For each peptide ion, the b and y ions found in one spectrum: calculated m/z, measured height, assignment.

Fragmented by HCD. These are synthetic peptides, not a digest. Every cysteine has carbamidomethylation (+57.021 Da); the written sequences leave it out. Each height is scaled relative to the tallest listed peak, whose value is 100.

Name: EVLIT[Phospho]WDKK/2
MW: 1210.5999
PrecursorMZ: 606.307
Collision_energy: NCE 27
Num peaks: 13
147.113 24 y1
229.118 88 b2
275.208 80 y2
342.202 51 b3
390.235 17 y3
435.710 12 y6^2
455.286 9 b4
492.252 100 y7^2
541.786 16 y8^2
576.314 36 y4
757.328 55 y5
870.412 52 y6
983.496 74 y7

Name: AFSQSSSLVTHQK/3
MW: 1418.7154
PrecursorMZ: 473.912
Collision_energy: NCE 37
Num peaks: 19
147.113 9 y1
206.619 1 y3^2
219.113 40 b2
275.171 35 y2
306.145 4 b3
306.677 5 y5^2
363.219 4 y6^2
406.735 4 y7^2
412.230 62 y3
434.203 2 b4
450.251 3 y8^2
493.767 5 y9^2
513.278 100 y4
601.312 3 y11^2
612.346 63 y5
725.430 22 y6
812.462 28 y7
899.495 24 y8
986.527 51 y9

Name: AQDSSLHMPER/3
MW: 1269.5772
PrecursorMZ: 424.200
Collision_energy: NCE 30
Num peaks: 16
175.119 28 y1
200.103 21 b2
304.162 3 y2
315.130 2 b3
335.160 53 y5^2
391.703 13 y6^2
401.214 100 y3
435.219 16 y7^2
478.735 31 y8^2
532.255 80 y4
536.248 61 y9^2
600.277 4 y10^2
669.314 71 y5
782.398 8 y6
869.430 8 y7
956.462 3 y8

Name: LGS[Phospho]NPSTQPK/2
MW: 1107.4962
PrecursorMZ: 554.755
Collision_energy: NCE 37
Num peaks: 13
147.113 7 y1
171.113 17 b2
244.166 59 y2
329.182 33 y6^2
338.111 5 b3
372.224 5 y3
386.203 3 y7^2
473.272 11 y4
560.304 24 y5
657.357 100 y6
771.400 7 y7
938.398 1 y8
995.419 1 y9

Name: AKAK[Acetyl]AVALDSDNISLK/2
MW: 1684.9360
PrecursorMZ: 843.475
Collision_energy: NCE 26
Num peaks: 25
147.113 8 y1
200.139 19 b2
260.197 7 y2
271.176 7 b3
347.229 27 y3
441.282 37 b4
460.313 6 y4
512.319 29 b5
574.356 9 y5
611.388 42 b6
670.364 7 b13^2
682.425 23 b7
743.909 7 y14^2
776.415 21 y7
795.509 19 b8
807.957 9 y15^2
891.442 43 y8
910.536 7 b9
1004.526 31 y9
1075.563 100 y10
1112.595 7 b11
1174.631 60 y11
1245.668 65 y12
1415.774 22 y13
1486.811 25 y14

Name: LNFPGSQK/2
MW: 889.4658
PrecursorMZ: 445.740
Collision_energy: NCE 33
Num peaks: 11
147.113 10 y1
228.134 58 b2
258.642 9 y5^2
275.171 6 y2
332.177 2 y6^2
362.203 10 y3
375.203 4 b3
419.225 20 y4
516.278 100 y5
663.346 31 y6
777.389 11 y7

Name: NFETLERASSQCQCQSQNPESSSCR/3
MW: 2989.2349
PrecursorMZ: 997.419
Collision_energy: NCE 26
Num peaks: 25
262.119 14 b2
335.150 7 y2
391.161 12 b3
411.674 13 y7^2
422.182 12 y3
492.209 7 b4
509.214 13 y4
596.246 25 y5
822.341 100 y7
890.437 9 b7
928.359 7 y15^2
936.384 43 y8
961.474 14 b8
963.907 12 b16^2
1048.506 12 b9
1064.443 14 y9
1128.961 8 y19^2
1135.538 12 b10
1151.475 26 y10
1263.596 19 b11
1279.533 10 y11
1300.548 17 y22^2
1365.069 18 y23^2
1439.564 10 y12
1711.716 7 b14

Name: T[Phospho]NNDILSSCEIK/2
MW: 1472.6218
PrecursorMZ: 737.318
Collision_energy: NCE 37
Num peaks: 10
147.113 32 y1
260.197 23 y2
389.239 8 y3
549.270 23 y4
636.302 44 y5
723.334 100 y6
836.418 99 y7
949.502 28 y8
1064.529 29 y9
1292.615 9 y11

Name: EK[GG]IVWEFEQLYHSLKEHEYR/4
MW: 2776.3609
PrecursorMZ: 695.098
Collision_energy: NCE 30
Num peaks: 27
175.119 15 y1
302.646 9 y4^2
338.182 25 y2
367.167 9 y5^2
372.188 18 b2
485.272 10 b3
492.253 10 y11^3
531.272 13 y8^2
577.953 15 y13^3
584.340 14 b4
599.802 34 y9^2
604.284 19 y4
626.976 33 y14^3
669.990 19 y15^3
681.333 82 y10^2
732.017 60 y16^3
737.875 60 y11^2
765.039 31 y17^3
770.420 20 b5
801.905 58 y12^2
802.734 22 y18^3
866.426 97 y13^2
899.462 31 b6
939.960 100 y14^2
1004.482 74 y15^2
1061.537 17 y8
1097.521 46 y16^2

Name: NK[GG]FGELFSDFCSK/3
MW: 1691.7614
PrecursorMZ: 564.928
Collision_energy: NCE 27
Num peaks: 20
147.113 7 y1
234.145 6 y2
345.664 2 b5^2
357.188 11 b2
372.155 6 y6^2
394.175 7 y3
402.206 4 b6^2
445.689 11 y7^2
475.740 2 b7^2
504.257 7 b3
541.244 23 y4
561.278 2 b4
656.271 33 y5
668.798 2 y11^2
690.321 31 b5
743.303 100 y6
803.405 56 b6
890.371 38 y7
950.473 5 b7
1003.455 3 y8